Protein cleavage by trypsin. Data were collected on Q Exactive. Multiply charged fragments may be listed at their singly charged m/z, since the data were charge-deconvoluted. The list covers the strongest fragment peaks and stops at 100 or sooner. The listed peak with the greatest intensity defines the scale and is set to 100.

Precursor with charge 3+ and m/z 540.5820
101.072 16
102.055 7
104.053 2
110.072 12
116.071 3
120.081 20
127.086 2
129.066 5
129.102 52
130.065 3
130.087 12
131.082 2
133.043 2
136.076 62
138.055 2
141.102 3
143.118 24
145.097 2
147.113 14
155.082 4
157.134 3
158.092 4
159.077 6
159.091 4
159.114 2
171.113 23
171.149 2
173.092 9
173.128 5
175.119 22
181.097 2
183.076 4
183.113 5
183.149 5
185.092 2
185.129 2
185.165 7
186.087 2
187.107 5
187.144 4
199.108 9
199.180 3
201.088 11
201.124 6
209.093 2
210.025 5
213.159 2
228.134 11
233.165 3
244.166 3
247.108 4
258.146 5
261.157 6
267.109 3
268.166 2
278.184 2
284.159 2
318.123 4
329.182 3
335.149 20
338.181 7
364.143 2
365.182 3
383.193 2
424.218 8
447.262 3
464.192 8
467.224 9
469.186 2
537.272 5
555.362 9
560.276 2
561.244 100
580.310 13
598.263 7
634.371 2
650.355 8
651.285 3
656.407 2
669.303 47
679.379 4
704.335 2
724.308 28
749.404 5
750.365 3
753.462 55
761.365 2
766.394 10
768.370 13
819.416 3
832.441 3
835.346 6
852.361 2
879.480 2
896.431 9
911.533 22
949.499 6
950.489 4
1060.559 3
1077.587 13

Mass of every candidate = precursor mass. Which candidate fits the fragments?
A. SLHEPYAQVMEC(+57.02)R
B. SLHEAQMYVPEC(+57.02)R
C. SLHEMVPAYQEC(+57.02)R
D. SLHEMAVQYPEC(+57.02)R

It's D: SLHEMAVQYPEC(+57.02)R. Matches (b and y ions) = 6 for A, 7 for B, 7 for C and 13 for D.

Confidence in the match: 99%
Peak annotations:
101.072 → Imm-Q
102.055 → Imm-E
104.053 → Imm-M
110.072 → Imm-H
133.043 → Imm-C(cam)
136.076 → Imm-Y
143.118 → internal AV-CO
158.092 → y1-NH3
171.113 → internal AV
173.128 → a2
175.119 → y1
183.113 → b2-H2O
201.124 → b2
228.134 → internal VQ
267.109 → internal HE
318.123 → y2-NH3
335.149 → y2
338.181 → b3
464.192 → y3
467.224 → b4
469.186 → internal HEMA
561.244 → y4
598.263 → b5
651.285 → b6-H2O
669.303 → b6
724.308 → y5
750.365 → b7-H2O
768.370 → b7
835.346 → y6-NH3
852.361 → y6
896.431 → b8